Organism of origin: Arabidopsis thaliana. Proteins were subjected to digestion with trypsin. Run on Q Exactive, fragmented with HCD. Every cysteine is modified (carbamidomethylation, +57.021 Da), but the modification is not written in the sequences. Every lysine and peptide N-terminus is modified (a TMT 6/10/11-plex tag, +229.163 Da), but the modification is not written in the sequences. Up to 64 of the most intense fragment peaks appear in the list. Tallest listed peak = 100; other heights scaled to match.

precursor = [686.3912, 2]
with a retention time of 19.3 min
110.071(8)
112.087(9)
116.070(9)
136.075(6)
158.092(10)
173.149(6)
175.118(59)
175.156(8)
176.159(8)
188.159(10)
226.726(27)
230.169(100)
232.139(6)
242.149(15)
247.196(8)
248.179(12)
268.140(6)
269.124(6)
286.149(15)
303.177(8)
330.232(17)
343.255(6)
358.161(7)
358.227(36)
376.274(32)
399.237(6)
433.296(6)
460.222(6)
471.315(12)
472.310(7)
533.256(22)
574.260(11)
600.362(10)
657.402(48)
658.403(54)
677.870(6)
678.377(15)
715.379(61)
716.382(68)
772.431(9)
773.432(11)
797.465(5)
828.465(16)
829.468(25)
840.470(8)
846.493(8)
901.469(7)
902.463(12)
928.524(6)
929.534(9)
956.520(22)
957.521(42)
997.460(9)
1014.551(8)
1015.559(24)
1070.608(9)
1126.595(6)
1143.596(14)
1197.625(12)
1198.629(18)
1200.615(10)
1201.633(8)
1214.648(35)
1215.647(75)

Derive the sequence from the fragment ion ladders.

The uncharged mass of the precursor at m/z 686.3912 (2+) is 1370.768 Da.

With water plus a proton (19.018) as the starting point, the y ladder from the C-terminus reads:
y1 175.118: +156.100 = R
y2 303.177: +128.059 = Q
y? 657.402: +354.225 = an unassigned stretch
y? 772.431: +115.029 = D
y? 901.469: +129.038 = E
y? 1014.551: +113.082 = L/I
Subtracting the last y ion from MH+: 357.22 = Q with the terminal +229.16

b series, read from the N-terminus, beginning at a proton (1.007):
b1 358.227: +357.220 = Q with the terminal +229.16
b2 471.315: +113.088 = L/I
b4 715.379: +244.064 = maybe D + E; order not shown
b5 828.465: +113.086 = L/I
b6 956.520: +128.055 = Q
Delta mass, final b ion to full peptide (MH+ minus water): 397.24 = an unassigned stretch

From b 956.520, y 303.177 and the neutral mass: 113.09 = L/I

It matches QLEDLQIQR, which is 1370.772 Da by calculation. Caveat: nothing in these steps tells L from I.

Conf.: 99%
Matched peaks: 230.17 -> cleaved tag; 715.38 -> b4; 175.12 -> y1; 657.40 -> y5; 358.23 -> b1; 956.52 -> b6; 330.23 -> a1; 828.47 -> b5; 286.15 -> y2-NH3; 471.32 -> b2; 158.09 -> y1-NH3; 772.43 -> y6; 112.09 -> immonium R-NH3; 303.18 -> y2; 1014.55 -> y8; 901.47 -> y7; 358.16 -> LED internal; 677.87 -> prec-NH3²⁺; 399.24 -> y3-NH3; 928.52 -> a6